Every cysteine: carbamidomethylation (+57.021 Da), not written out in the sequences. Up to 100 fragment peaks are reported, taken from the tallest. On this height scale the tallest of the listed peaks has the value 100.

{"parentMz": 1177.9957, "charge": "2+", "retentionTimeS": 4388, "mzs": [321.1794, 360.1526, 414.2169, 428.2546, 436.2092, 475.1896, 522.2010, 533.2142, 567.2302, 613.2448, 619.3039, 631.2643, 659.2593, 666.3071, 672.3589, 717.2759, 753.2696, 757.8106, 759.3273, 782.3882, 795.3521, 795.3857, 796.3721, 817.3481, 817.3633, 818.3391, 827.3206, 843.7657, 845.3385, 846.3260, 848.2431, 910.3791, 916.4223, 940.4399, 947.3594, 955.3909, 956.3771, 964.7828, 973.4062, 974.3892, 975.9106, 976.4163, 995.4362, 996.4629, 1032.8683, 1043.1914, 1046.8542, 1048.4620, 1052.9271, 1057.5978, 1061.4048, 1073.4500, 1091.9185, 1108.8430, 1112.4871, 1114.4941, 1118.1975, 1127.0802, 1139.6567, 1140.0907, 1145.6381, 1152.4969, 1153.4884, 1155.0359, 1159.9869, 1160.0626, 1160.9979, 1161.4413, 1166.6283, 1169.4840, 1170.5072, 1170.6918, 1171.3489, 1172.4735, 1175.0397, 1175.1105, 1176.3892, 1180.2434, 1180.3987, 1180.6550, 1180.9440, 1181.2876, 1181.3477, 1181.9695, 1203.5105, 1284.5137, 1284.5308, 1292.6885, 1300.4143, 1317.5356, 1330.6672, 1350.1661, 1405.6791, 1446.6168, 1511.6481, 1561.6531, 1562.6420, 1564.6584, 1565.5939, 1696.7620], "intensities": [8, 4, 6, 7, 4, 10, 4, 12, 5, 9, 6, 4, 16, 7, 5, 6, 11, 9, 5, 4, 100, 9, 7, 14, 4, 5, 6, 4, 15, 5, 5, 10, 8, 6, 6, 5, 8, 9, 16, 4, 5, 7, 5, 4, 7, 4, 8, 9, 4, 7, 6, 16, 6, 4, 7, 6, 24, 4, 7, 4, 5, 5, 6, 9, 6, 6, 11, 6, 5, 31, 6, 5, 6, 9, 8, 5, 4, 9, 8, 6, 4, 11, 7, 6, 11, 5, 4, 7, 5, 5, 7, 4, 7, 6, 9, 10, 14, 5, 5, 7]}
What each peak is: 321.1794 y3 +SSK, 436.2092 y4 +D, 795.3521 y7 +PFD, 910.3791 y8 +D, 1152.4969 y10 +NQ, 1048.4620 y17^2, 522.2010 b4, 659.2593 b5 +H, 845.3385 b6 +W, 973.4062 b7 +Q, 1203.5105 b9 +VM, 1317.5356 b10 +N, 1061.4048 b17^2, 533.2142 y5-H2O, 827.3206 b6-H2O, 955.3909 b7-H2O, 956.3771 b7-NH3, 1052.9271 b17-NH3^2, 631.2643 a5, 817.3481 a6, 1169.4840 precursor-NH3^2, 360.1526 int DPF, 414.2169 int WQV, 567.2302 int DHWQ
Best match: CVFDHWQVMNQDPFDDSSK [near certain, 99%]
Precursor mass error: +1.5 ppm
Explained intensity: 37%
Cleavages seen: 12 of 18
Stretches of unproven order: C1-V2, F3-D4, V8-M9, P13-D15, S18-K19

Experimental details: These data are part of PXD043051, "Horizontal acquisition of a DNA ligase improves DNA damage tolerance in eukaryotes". Sample origin: Adineta vaga. The sample: material: whole animal soluble protein extract. Protein cleavage by trypsin. MS instrument: timsTOF Pro.